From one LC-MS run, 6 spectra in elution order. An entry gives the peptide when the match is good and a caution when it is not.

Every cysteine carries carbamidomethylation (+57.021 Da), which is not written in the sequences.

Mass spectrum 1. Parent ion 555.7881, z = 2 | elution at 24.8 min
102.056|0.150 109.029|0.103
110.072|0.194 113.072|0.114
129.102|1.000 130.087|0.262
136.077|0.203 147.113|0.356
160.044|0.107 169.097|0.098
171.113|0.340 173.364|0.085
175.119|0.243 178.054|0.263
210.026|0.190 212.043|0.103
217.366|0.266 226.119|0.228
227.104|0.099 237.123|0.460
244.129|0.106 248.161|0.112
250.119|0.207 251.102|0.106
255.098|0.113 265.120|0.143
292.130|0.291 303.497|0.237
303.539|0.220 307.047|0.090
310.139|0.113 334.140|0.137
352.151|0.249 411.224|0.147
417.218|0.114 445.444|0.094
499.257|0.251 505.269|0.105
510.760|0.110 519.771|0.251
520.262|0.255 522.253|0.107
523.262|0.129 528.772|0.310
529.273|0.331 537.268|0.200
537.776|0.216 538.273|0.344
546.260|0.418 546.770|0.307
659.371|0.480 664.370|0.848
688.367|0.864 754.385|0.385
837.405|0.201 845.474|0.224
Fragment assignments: -
Best hit: unknown

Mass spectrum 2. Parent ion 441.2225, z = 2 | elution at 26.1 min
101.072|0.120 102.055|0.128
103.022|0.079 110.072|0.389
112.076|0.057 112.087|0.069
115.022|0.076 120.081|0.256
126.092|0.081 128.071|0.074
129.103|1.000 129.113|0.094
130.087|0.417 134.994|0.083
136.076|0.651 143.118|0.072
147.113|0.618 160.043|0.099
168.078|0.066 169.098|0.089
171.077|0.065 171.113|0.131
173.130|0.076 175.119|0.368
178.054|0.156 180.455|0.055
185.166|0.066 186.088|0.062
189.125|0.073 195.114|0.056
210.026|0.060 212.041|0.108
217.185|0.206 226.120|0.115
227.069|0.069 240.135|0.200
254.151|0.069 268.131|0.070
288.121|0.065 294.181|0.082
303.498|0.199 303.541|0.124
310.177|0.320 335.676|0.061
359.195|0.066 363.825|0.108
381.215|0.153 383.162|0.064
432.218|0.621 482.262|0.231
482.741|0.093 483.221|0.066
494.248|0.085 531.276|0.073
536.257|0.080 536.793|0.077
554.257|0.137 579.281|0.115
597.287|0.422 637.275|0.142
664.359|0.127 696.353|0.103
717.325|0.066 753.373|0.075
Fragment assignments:
- 147.113: y1 +K
- 310.177: y2 +Y
- 381.215: y3 +A
- 482.262: y4 +T
- 597.287: y5 +D
- 696.353: y6 +V
- 753.373: y7 +G
- 186.088: b2 +QG
- 129.103: y1-H2O
- 130.087: y1-NH3
- 579.281: y5-H2O
- 168.078: b2-H2O
- 268.131: b3-NH3
- 383.162: b4-NH3
- 483.221: b5-H2O
- 554.257: b6-H2O
- 717.325: b7-H2O
- 101.072: a1
- 432.218: prec-H2O^2
- 288.121: internal DTA
- 136.076: Imm-Y
Best hit: QGVDTAYK
Match confidence: firm, 99%

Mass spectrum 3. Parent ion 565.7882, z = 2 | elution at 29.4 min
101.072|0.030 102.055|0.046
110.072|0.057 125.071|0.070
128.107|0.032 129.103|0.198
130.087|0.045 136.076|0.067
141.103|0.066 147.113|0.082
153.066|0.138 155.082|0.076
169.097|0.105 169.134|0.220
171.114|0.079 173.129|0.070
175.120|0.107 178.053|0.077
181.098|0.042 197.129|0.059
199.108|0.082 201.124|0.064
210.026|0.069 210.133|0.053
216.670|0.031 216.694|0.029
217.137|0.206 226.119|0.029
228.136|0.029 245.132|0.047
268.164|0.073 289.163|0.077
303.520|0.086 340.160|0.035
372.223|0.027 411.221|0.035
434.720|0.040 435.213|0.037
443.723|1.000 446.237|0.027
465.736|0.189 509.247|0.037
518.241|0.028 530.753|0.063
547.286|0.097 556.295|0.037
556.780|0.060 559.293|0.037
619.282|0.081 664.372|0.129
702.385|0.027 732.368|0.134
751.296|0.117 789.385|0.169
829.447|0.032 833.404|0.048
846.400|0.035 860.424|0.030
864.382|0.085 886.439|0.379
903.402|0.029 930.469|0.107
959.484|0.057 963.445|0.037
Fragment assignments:
- 175.120: y1 +R
- 446.237: y4 +AAE
- 547.286: y5 +T
- 732.368: y7 +GQ
- 789.385: y8 +G
- 886.439: y9 +P
- 443.723: y9^2
- 509.247: y10^2 +M
- 245.132: b2 +LM
- 434.720: y9-H2O^2
- 435.213: y9-NH3^2
- 217.137: a2
- 556.780: prec-H2O^2
- 155.082: internal PG
- 340.160: internal PGGQ
- 101.072: Imm-Q
- 102.055: Imm-E
Best hit: LMPGGQTAAER
Match confidence: good, 95%

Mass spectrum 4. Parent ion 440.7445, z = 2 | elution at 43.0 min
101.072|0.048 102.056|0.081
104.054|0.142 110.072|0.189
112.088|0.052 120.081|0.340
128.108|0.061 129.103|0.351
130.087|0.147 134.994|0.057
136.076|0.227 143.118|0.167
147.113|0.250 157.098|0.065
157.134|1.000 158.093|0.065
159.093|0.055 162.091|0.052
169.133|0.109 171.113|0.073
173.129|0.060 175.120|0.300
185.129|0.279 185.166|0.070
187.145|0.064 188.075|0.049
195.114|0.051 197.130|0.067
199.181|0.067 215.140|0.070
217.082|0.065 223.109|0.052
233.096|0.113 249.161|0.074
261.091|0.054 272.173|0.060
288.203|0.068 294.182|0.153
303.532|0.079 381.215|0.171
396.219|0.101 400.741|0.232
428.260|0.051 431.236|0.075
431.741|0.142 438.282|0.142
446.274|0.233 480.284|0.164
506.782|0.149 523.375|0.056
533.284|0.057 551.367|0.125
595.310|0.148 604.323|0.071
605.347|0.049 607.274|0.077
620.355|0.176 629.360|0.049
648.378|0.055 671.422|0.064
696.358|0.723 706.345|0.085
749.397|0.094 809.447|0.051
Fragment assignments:
- 147.113: y1 +K
- 294.182: y2 +F
- 381.215: y3 +S
- 480.284: y4 +V
- 595.310: y5 +D
- 696.358: y6 +T
- 809.447: y7 +L
- 185.129: b2 +AL
- 129.103: y1-H2O
- 130.087: y1-NH3
- 396.219: y7-H2O^2
- 157.134: a2
- 431.741: prec-H2O^2
- 187.145: internal LT-CO
- 197.130: internal LT-H2O
- 215.140: internal LT
- 217.082: internal TD
- 120.081: Imm-F
Best hit: ALTDVSFK
Match confidence: firm, 98%

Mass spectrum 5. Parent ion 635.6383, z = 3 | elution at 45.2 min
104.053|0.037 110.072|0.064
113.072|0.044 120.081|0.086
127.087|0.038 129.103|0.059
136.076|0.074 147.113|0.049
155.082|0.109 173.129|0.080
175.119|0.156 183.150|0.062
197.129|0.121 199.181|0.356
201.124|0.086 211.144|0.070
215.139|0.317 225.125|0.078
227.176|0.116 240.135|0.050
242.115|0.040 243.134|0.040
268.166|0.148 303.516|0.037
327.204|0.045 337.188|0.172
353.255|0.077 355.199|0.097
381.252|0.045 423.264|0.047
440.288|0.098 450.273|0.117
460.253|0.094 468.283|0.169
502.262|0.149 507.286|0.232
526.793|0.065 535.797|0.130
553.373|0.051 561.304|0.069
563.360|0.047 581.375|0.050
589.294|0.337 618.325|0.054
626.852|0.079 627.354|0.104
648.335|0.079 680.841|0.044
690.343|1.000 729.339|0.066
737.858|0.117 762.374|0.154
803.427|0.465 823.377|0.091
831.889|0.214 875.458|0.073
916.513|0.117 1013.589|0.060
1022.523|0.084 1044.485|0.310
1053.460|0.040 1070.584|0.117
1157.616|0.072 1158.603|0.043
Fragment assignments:
- 175.119: y1 +R
- 460.253: y4 +GLD
- 561.304: y5 +T
- 648.335: y6 +S
- 762.374: y7 +N
- 875.458: y8 +I
- 1022.523: y9 +F
- 729.339: y13-H2O^2
- 823.377: y15-H2O^2
- 225.125: b2-NH3
- 104.053: Imm-M
- 110.072: Imm-H
- 120.081: Imm-F
Best hit: QLGMNDSHFINSTGLDR
Match confidence: good, 90%

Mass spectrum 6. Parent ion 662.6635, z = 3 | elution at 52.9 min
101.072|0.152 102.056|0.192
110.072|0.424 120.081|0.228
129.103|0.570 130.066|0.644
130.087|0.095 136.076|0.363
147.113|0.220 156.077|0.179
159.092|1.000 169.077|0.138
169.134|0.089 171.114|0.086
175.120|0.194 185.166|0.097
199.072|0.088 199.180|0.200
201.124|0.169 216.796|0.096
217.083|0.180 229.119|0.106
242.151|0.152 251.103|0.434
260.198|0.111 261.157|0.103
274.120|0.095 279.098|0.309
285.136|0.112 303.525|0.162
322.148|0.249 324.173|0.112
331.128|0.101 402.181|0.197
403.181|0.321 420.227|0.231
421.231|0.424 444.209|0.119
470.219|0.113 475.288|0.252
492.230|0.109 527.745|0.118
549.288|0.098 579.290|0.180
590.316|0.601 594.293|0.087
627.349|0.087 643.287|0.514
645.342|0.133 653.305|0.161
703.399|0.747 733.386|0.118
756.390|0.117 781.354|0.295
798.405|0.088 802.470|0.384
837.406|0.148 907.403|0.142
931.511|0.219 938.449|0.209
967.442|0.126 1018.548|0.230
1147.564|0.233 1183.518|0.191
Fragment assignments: -
Best hit: none found

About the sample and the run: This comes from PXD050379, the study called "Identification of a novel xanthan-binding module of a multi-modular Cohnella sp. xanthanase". Species: Cohnella sp. Culture supernatants in LDS buffer, short NuPAGE run, in-gel trypsin digestion; nanoLC C18 110 min gradient on Q Exactive HF-X, positive DDA HCD; MaxQuant LFQ. Protein digestion was performed with trypsin. Fragmented using HCD.